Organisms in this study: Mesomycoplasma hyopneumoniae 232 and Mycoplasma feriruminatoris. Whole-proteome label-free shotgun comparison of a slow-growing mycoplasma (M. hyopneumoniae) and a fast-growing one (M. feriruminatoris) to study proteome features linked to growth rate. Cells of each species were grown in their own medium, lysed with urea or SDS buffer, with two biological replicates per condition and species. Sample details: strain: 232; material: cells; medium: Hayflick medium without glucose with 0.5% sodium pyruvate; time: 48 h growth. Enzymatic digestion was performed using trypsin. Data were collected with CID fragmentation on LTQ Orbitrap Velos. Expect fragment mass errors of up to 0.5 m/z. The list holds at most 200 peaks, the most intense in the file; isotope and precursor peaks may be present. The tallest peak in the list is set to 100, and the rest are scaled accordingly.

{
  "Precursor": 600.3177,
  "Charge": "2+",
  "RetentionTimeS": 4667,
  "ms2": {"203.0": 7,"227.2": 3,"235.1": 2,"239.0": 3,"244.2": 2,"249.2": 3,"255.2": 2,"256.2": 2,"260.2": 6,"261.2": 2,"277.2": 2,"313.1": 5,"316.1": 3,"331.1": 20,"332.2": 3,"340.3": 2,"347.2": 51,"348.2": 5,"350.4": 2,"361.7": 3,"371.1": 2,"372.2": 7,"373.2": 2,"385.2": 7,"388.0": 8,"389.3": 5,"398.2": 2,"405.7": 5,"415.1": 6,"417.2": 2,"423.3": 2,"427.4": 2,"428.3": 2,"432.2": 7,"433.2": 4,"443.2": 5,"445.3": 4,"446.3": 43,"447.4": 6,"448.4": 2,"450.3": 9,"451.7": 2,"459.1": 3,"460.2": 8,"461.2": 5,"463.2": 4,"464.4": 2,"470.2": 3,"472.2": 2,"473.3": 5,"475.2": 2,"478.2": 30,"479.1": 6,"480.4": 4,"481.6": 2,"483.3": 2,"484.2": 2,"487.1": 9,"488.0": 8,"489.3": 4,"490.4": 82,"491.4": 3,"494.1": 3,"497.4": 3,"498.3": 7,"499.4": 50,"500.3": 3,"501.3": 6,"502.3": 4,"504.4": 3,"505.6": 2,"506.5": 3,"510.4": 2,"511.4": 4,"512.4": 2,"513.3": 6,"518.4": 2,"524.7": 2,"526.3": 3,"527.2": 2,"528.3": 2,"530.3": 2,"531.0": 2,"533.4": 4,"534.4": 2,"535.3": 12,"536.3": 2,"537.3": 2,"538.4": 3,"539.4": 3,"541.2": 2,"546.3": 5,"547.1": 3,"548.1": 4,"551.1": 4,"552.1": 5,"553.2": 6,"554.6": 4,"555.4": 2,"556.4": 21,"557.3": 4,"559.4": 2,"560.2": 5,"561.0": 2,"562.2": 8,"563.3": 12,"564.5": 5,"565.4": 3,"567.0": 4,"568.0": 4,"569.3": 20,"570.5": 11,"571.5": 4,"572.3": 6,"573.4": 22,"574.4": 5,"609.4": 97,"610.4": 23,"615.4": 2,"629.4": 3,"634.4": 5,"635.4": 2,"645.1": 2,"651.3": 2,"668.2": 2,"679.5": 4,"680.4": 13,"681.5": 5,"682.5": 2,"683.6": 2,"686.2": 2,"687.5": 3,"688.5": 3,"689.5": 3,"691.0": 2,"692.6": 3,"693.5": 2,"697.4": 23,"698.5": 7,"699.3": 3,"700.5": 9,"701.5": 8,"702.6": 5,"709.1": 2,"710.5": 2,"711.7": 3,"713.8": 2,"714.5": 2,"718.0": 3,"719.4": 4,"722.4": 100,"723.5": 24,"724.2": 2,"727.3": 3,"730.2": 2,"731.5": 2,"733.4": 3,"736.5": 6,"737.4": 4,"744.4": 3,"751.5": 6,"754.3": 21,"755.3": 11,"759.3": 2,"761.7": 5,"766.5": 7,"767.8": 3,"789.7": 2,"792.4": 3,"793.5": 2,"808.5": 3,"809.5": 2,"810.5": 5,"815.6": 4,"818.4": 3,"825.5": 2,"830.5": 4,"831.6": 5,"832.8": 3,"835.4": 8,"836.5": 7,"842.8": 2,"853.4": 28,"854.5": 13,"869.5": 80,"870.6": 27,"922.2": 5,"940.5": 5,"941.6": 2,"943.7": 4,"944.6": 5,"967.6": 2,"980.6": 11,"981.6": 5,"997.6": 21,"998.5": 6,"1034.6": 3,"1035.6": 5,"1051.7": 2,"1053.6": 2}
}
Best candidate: SDQFLYVSLK (very high, 99%)
Modified residues: none
Share of listed intensity explained: 53%
Cleavages seen: 8 of 9
From protein: Lipoprotein (mhp424, Q600N1)
Protein's organism: Mesomycoplasma hyopneumoniae
Measured neutral mass: 1198.621 Da
Annotation: y_6 = 722.4, y_5 = 609.4, y_8-H2O++ = 490.4, y_7 = 869.5, y_3 = 347.2, y_8++ = 499.4, y_4 = 446.3, b_4 = 478.2, b_7 = 853.4, y_7 iso1 = 870.6, y_6 iso1 = 723.5, y_5 iso1 = 610.4, b_6 = 754.3, y_8 = 997.6, b_3 = 331.1, b_7 iso1 = 854.5, a_5 = 563.3, b_6 iso1 = 755.3, a_4 = 450.3, b_7-H2O = 835.4, b_2 = 203.0, b_4 iso1 = 479.1, y_4 iso1 = 447.4, y_2 = 260.2, y_8 iso1 = 998.5, b_8 = 940.5, b_9-H2O = 1035.6, b_3-H2O = 313.1, b_9 = 1053.6, b_8 iso1 = 941.6